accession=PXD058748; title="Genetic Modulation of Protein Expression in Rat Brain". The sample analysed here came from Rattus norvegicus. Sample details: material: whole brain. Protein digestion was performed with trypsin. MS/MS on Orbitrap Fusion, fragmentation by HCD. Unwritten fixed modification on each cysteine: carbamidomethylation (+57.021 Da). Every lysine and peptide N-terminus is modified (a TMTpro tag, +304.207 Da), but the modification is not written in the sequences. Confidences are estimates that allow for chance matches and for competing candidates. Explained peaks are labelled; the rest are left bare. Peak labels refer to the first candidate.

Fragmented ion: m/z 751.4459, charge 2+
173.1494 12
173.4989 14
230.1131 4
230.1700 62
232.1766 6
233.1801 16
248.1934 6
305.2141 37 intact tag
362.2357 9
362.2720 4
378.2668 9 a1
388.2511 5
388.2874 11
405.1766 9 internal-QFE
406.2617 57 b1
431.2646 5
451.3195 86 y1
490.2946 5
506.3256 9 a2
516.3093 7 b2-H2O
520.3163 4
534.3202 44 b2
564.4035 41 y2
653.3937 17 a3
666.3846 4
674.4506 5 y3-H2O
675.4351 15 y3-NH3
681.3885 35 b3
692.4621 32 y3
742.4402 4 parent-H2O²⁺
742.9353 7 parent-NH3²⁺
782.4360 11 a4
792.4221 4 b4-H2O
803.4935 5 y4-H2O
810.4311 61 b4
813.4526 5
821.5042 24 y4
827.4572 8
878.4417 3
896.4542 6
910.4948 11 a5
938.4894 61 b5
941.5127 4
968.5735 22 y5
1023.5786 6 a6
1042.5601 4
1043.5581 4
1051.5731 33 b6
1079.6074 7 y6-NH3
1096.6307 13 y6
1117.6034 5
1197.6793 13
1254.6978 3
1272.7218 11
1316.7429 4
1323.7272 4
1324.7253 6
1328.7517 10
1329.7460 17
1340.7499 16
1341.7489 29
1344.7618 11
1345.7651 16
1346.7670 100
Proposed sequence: TQFEQLK (prob. 99%)
Modifications: only the fixed ones
Chemical formula: C56[13C]14H114N12[15N]4O19
Monoisotopic mass: 1500.8797 Da
Intensity explained: 60%
Bond coverage: 6 of 6
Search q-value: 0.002
Stretches of unproven order: none